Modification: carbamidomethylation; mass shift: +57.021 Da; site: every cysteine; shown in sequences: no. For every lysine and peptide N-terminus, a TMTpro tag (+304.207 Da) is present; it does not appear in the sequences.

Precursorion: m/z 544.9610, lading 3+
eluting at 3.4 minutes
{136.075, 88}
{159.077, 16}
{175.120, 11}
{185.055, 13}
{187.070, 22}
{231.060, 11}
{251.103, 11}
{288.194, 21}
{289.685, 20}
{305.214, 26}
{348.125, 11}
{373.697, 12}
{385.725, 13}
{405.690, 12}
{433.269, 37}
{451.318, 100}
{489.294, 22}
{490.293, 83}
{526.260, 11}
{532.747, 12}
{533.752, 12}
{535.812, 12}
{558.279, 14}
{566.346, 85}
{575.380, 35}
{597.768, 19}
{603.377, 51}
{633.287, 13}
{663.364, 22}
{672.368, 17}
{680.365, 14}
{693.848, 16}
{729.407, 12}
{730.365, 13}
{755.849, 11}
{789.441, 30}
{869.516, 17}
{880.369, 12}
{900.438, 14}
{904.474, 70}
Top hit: QGIADDYDK (confidence 99%)
Calculated mass: 1631.8652 Da
Mass error: -2.5 ppm
Bonds covered: 7 of 8
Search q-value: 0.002
Measured neutral mass: 1631.861 Da
Labelled peaks: y1 = 451.318, immonium Y = 136.075, y2 = 566.346, b2 = 490.293, b6 = 904.474, b3 = 603.377, b1 = 433.269, a3 = 575.380, b5 = 789.441, tag ion = 305.214, internal AD = 187.070, internal AD-CO = 159.077, y3 = 729.407, internal DD = 231.060

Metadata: Species sampled: Homo sapiens. The sample: run type: fraction series; material: spinal cord tissue; extract: high-pH reversed-phase peptide fraction; fraction: 54. The digesting enzyme was trypsin. Fragmentation was carried out by HCD, with Orbitrap Astral as the instrument.